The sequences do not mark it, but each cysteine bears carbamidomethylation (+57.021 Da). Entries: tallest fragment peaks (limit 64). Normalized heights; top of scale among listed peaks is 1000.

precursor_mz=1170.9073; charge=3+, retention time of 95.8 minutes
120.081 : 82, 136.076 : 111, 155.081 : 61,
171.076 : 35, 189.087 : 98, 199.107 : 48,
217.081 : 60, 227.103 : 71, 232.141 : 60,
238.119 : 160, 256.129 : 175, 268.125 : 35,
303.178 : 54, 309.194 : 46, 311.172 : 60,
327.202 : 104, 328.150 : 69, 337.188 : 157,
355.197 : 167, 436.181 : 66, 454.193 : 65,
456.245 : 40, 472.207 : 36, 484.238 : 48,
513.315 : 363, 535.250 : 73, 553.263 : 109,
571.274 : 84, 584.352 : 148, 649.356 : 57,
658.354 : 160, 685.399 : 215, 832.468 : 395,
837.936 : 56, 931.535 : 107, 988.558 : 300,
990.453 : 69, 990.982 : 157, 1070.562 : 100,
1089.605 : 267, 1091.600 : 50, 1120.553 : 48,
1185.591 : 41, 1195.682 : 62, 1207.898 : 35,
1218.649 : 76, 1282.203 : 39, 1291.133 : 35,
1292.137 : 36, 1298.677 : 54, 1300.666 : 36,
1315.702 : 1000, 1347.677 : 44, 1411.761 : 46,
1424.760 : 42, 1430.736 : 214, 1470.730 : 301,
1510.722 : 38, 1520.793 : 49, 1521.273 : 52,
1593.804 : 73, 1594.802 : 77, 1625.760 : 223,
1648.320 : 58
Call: SEPGTVPFDRVLLNDGGYYDPETGVFTAPLAGR (prob. 99%)
Error: -2.9 ppm; Backbone bonds with an ion: 19 of 32; Source protein: EMILIN-1 (Emilin1, Q99K41); Species: Mus musculus
Explained peaks:
m/z 120.081: Imm-F
m/z 136.076: Imm-Y
m/z 155.081: int(PG)
m/z 189.087: a(2)
m/z 199.107: int(EP-CO)
m/z 217.081: b(2)
m/z 227.103: int(EP)
m/z 232.141: y(2)
m/z 238.119: int(PGT-H2O)
m/z 256.129: int(PGT)
m/z 303.178: y(3)
m/z 328.150: int(PET)
m/z 355.197: int(PGTV)
m/z 454.193: b(5)-H2O
m/z 456.245: int(LLND)
m/z 472.207: b(5)
m/z 484.238: int(PETGV)
m/z 513.315: y(5)
m/z 535.250: b(10)-NH3^2
m/z 553.263: b(6)-H2O
m/z 571.274: b(6)
m/z 584.352: y(6)
m/z 658.354: y(13)^2
m/z 685.399: y(7)
m/z 832.468: y(8)
m/z 931.535: y(9)
m/z 988.558: y(10)
m/z 1089.605: y(11)
m/z 1185.591: b(11)
m/z 1218.649: y(12)
m/z 1298.677: b(12)
m/z 1315.702: y(13)
m/z 1411.761: b(13)
m/z 1430.736: y(14)
m/z 1470.730: y(27)^2
m/z 1593.804: y(15)
m/z 1594.802: y(15) M+1

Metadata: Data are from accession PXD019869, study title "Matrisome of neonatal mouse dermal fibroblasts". Sample organism: Mus musculus. The protease here was trypsin. Mass spectrometer used: LTQ Orbitrap Velos.